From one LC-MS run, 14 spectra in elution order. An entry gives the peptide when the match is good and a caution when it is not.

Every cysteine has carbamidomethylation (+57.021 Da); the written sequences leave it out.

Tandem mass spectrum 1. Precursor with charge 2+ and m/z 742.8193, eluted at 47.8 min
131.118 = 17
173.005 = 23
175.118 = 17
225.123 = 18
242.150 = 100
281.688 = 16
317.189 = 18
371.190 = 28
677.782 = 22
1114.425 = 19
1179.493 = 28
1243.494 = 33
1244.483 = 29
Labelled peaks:
y1 +R: 175.12
y3 +AA: 317.19
y9: 1114.43
y10 +E: 1243.49
b2 +IQ: 242.15
b3 +E: 371.19
y10-CH4SO: 1179.49
b2-NH3: 225.12
Candidate: IQEYDQM[+15.9949]EDAAR (0.85); else anything else (0.15)

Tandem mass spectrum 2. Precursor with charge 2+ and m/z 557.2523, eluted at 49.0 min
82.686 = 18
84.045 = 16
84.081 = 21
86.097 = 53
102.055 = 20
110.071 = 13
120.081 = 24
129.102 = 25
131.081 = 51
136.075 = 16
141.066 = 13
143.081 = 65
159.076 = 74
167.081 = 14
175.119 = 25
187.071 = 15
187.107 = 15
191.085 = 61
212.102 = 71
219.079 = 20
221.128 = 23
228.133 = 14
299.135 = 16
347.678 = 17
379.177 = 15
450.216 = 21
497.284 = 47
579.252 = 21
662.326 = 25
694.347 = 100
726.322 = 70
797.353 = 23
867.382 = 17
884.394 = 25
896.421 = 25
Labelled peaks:
y1 +R: 175.12
y3 +GM[+15.9949]: 379.18
y4 +A: 450.22
y5 +E: 579.25
y6 +F: 726.32
y7 +A: 797.35
y8 +S: 884.39
b2 +AS: 159.08
y6-CH4SO: 662.33
y8-NH3: 867.38
b2-H2O: 141.07
b3-H2O: 212.10
b4-H2O: 299.14
a2: 131.08
imm E-H2O: 84.05
imm E: 102.06
imm F: 120.08
Candidate: ASASAFEAGM[+15.9949]R (0.99)

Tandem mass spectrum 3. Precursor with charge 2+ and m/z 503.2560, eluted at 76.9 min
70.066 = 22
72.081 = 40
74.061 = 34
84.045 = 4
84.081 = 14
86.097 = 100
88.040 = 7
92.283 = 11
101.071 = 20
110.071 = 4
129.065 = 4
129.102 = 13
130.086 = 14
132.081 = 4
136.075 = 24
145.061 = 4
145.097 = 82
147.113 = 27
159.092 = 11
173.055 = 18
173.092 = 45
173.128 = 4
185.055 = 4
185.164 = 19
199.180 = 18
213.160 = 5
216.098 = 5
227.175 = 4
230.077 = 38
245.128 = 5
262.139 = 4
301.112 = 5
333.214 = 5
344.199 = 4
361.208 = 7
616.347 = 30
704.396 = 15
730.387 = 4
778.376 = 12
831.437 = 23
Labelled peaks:
y1 +K: 147.11
y2 +D: 262.14
y3 +V: 361.21
y6 +PFV: 704.40
b2 +DG: 173.06
b3 +G: 230.08
b4 +A: 301.11
y1-H2O: 129.10
y1-NH3: 130.09
a1: 88.04
a2: 145.06
int(PFV): 344.20
imm P: 70.07
imm V: 72.08
imm K-NH3: 84.08
Candidate: DGGAPFVVDK at M+1 (0.99)

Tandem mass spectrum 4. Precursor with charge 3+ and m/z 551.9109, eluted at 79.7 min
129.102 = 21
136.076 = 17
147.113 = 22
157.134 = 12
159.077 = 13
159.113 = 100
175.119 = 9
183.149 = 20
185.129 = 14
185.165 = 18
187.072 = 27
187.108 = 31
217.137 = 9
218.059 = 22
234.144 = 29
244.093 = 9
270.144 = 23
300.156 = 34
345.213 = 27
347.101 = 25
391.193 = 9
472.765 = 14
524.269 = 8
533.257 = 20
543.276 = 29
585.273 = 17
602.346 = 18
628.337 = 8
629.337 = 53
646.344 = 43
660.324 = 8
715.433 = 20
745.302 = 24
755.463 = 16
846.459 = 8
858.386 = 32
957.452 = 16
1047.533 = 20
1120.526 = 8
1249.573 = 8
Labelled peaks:
y1 +R: 175.12
y3 +SE: 391.19
y5 +GH: 585.27
y6 +C: 745.30
y7 +L: 858.39
y8 +V: 957.45
y9 +Y: 1120.53
y10 +E: 1249.57
b2 +SV: 187.11
a2: 159.11
int(GCE): 347.10
imm Y: 136.08
Candidate: SVGCEYVLCGHSER at M+1 (0.99)

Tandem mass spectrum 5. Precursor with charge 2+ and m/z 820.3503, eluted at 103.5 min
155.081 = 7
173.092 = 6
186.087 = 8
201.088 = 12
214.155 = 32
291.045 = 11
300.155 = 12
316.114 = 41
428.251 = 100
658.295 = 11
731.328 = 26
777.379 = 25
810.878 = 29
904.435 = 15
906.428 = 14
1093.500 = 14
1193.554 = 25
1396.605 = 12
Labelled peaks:
y4: 428.25
y7 +GEY: 777.38
y8 +E: 906.43
y10 +TW: 1193.55
b2 +AE: 201.09
b3 +D: 316.11
a2: 173.09
Candidate: AEDMTWEGEYPPSK (0.90)

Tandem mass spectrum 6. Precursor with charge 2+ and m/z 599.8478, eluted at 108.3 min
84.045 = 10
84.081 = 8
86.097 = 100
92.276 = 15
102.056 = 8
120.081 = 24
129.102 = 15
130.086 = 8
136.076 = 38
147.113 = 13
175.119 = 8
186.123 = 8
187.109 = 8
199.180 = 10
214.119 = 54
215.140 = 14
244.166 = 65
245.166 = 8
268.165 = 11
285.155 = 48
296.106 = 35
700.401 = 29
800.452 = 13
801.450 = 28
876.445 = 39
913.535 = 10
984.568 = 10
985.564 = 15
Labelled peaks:
y1 +K: 147.11
y2 +P: 244.17
y7: 800.45
y8 +L: 913.54
y9 +A: 984.57
b2 +VN: 214.12
b3 +A: 285.16
y1-H2O: 129.10
y1-NH3: 130.09
a2: 186.12
int(TI): 215.14
imm E-H2O: 84.05
imm K-NH3: 84.08
imm L/I: 86.10
imm E: 102.06
y7 iso1: 801.45
y9 iso1: 985.56
Candidate: VNALENVTIPK at M+1 (0.99)

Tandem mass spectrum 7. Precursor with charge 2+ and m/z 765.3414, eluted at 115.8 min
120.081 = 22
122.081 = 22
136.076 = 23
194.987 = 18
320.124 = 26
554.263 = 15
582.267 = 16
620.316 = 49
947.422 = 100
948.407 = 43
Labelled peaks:
y5: 620.32
y8 +PDD: 947.42
b3 +FGD: 320.12
b5 +YV: 582.27
a5: 554.26
imm F: 120.08
imm Y: 136.08
Candidate: FGDYVPDDPNSFR at M+1 (0.80); else anything else (0.20)

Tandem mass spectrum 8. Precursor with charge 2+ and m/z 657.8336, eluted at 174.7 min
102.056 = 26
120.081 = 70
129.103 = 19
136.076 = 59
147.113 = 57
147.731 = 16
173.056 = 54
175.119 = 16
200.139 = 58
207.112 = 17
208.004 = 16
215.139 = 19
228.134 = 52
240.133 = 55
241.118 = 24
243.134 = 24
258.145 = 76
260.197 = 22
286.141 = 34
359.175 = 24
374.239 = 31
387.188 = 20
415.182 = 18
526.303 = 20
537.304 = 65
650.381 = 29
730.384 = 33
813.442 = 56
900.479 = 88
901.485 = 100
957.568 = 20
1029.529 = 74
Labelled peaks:
y1 +K: 147.11
y2 +L: 260.20
y3 +N: 374.24
y4 +Y: 537.30
y5 +L: 650.38
y6 +Y: 813.44
y7 +S: 900.48
y8 +E: 1029.53
b2 +N[+0.9840]G: 173.06
b3 +L: 286.14
b4 +E: 415.18
y1-H2O: 129.10
a3: 258.15
a4: 387.19
int(NL-CO): 200.14
int(LE-CO): 215.14
int(NL): 228.13
int(LE): 243.13
imm E: 102.06
imm Y: 136.08
y7 iso1: 901.49
Candidate: N[+0.9840]GLESYLYNLK (0.98)

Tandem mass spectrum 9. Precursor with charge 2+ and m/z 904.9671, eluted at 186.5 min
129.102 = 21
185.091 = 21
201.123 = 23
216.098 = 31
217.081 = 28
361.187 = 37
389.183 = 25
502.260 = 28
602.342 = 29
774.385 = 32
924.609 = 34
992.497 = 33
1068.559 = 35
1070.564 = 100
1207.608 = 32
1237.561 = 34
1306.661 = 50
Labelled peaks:
y7: 774.39
y9 +AF: 992.50
y11 +TN: 1207.61
y12 +V: 1306.66
b2 +SP: 185.09
b4 +GF: 389.18
b5 +I: 502.26
y1-H2O: 129.10
a4: 361.19
Candidate: SPGFIVTNAFGNVLDEK at M+1 (0.90)

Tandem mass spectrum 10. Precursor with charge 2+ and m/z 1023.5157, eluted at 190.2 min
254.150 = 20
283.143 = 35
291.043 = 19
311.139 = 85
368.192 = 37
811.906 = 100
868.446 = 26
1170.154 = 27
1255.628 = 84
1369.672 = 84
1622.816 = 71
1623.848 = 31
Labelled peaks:
y11: 1255.63
y12 +N: 1369.67
y15 +PGV: 1622.82
y15^2+: 811.91
y16^2+ +L: 868.45
b2 +FY: 311.14
a2: 283.14
int(PGV): 254.15
int(PGVN): 368.19
Candidate: FYLPGVNPYSFTEGEVVK (0.60); else anything else (0.40)

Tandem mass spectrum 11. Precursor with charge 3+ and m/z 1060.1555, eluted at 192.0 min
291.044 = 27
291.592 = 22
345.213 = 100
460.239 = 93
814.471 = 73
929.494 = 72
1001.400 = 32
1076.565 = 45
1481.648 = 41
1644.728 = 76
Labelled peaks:
y3 +PTK: 345.21
y4 +D: 460.24
y8: 814.47
y9 +D: 929.49
y10 +F: 1076.57
y13 +CNM: 1481.65
y14 +Y: 1644.73
Candidate: ADTP[+15.9949]IETGFDAQNGVYCNMFDAGIIDPTK at M+2 (0.55); else ADTPIETGFDAQNGVYCNM[+15.9949]FDAGIIDPTK at M+2 (0.25); else ADTPIETGFDAQN[+0.9840]GVYCNM[+15.9949]FDAGIIDPTK at M+1 (0.10)

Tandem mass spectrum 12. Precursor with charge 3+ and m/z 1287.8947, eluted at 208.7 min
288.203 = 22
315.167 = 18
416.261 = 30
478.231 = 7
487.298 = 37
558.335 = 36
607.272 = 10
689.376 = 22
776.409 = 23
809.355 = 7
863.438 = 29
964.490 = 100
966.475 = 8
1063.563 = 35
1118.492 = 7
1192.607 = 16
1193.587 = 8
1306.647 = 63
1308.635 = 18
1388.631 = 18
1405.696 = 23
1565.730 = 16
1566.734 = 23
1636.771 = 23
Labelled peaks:
y2 +LR: 288.20
y3 +Q: 416.26
y4 +A: 487.30
y5 +A: 558.34
b3 +SNL: 315.17
b4 +Y: 478.23
b5 +E: 607.27
Candidate: SNLYEYGQYNGVADASDCAEACVNEVTSSM[+15.9949]AAQLR at M+2 (0.80); else SNLYEYGQYN[+0.9840]GVADASDCAEACVNEVTSSM[+15.9949]AAQLR at M+1 (0.05); else anything else (0.15)

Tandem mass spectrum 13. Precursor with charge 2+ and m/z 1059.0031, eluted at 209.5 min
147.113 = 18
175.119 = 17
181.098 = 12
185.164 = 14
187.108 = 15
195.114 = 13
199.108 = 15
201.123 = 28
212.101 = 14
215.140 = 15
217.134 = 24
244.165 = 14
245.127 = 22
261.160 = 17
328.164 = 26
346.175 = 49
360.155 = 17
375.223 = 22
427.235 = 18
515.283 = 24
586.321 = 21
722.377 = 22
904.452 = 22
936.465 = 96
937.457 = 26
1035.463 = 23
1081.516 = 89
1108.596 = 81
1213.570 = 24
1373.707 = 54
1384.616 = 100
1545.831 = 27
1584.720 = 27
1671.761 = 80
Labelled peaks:
y1 +K: 147.11
y3 +LD: 375.22
y6 +AFE: 722.38
y9 +PFD: 1081.52
y12 +GDM: 1384.62
y14 +SL: 1584.72
y15 +S: 1671.76
b2 +FP: 245.13
b3 +T: 346.18
b9: 904.45
b10 +M: 1035.46
b3-H2O: 328.16
b4-H2O: 427.24
a2: 217.13
int(PT-H2O): 181.10
int(VS): 187.11
int(PT): 199.11
int(TV): 201.12
int(PFD): 360.16
Candidate: FPTVSSLGDMPFDAFELDK at M+1 (0.99)

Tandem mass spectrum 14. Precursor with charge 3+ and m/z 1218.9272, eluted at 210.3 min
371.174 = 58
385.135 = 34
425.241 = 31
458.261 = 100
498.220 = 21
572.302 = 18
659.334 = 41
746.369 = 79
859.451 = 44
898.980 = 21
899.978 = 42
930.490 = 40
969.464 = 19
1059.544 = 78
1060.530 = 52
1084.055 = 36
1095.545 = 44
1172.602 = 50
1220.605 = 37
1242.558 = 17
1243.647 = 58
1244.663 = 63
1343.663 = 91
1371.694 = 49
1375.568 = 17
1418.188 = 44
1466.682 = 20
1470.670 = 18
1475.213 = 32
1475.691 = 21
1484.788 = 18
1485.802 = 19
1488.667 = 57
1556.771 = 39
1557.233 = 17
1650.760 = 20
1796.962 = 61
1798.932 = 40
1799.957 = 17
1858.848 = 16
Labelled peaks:
y4: 458.26
y5 +N: 572.30
y6 +S: 659.33
y7 +S: 746.37
y8 +L: 859.45
y9 +A: 930.49
y10 +E: 1059.54
y11 +I: 1172.60
y12 +A: 1243.65
y13 +Q: 1371.69
y14 +L: 1484.79
y18: 1796.96
y18^2+: 898.98
y21^2+ +PIC: 1084.06
y26^2+: 1343.66
b8: 969.46
b12: 1375.57
b13 +I: 1488.67
b16 +PIC: 1858.85
b4-H2O: 425.24
int(PIC): 371.17
y14 iso1: 1485.80
Candidate: ELLSTYDFPGDDIPICPGSALQAIEALSSNPDVK, carrying a sodium ion in place of a proton (+21.982 Da) at an undetermined site (0.40); else anything else (0.60)

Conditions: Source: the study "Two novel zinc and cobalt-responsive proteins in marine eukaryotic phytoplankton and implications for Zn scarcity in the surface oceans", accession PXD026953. The study asks how marine diatoms respond at the proteome level to scarce zinc and cobalt, and identifies two Zn/Co responsive proteins (ZCRP-A and ZCRP-B). In this dataset, Thalassiosira pseudonana cultures grown with added zinc (no cobalt) or with a range of added cobalt (no zinc) were analysed by label-free global proteomics. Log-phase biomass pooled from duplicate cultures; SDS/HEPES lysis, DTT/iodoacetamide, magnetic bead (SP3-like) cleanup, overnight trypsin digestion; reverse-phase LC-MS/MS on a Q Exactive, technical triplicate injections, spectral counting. Conditions of this sample: organism: Thalassiosira pseudonana; strain: CCMP1335; material: whole cells; treatment: zinc added (no cobalt); time: log phase; medium: EDTA-buffered trace metal seawater medium. Enzyme used for proteolysis: trypsin. Note that the instrument was Q Exactive.